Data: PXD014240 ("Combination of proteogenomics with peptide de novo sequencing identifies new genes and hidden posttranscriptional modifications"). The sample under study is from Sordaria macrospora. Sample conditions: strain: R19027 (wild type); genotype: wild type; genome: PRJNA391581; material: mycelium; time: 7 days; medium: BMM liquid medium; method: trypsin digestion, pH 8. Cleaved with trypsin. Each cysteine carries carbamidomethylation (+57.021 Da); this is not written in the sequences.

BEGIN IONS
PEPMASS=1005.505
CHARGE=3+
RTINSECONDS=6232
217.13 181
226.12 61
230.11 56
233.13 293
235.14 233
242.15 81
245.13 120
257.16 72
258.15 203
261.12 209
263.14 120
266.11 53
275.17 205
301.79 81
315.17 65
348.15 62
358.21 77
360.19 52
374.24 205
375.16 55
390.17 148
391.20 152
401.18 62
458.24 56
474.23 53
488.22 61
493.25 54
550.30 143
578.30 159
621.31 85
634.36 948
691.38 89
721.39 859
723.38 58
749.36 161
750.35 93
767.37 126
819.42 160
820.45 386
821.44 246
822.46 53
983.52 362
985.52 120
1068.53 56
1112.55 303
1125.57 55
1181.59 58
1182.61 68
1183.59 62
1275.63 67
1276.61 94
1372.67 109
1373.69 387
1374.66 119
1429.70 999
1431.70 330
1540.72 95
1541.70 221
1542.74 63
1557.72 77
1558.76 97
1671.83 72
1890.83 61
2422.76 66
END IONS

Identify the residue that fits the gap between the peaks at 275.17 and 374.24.
That is a gap of 99.07, so it matches valine (V) (residue mass 99.07).

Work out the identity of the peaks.
mz,ion
275.17,y2 +QK
374.24,y3 +V
634.36,y5 +PY
721.39,y6 +S
820.45,y7 +V
983.52,y8 +Y
1112.55,y9 +Q(deam)
1275.63,y10 +Y
1372.67,y11 +P
1429.70,y12 +G
263.14,b2 +VY
391.20,b3 +Q
767.37,b7
1181.59,b11
257.16,y2-H2O
258.15,y2-NH3
1540.72,y13-NH3
245.13,b2-H2O
474.23,b4-H2O
621.31,b5-H2O
749.36,b7-H2O
750.35,b7-NH3
235.14,a2
226.12,internal-GAP
230.11,internal-QT
233.13,internal-PY-CO
242.15,internal-LQ
261.12,internal-PY
348.15,internal-SPY
358.21,internal-PFL
360.19,internal-PYV
390.17,internal-PYQ(deam)
578.30,internal-PFLGY
691.38,internal-PFLGYL

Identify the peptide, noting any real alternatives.
VYQTFGAPFLGYLQGPYQ(deam)YVSPYVQK
Probability: 99%

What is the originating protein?
CAP20 protein (SMACR_08248, A0A8S8ZSI2), residues 59 to 84.

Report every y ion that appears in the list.
y2, y3, y5, y6, y7, y8, y9, y10, y11 and y12.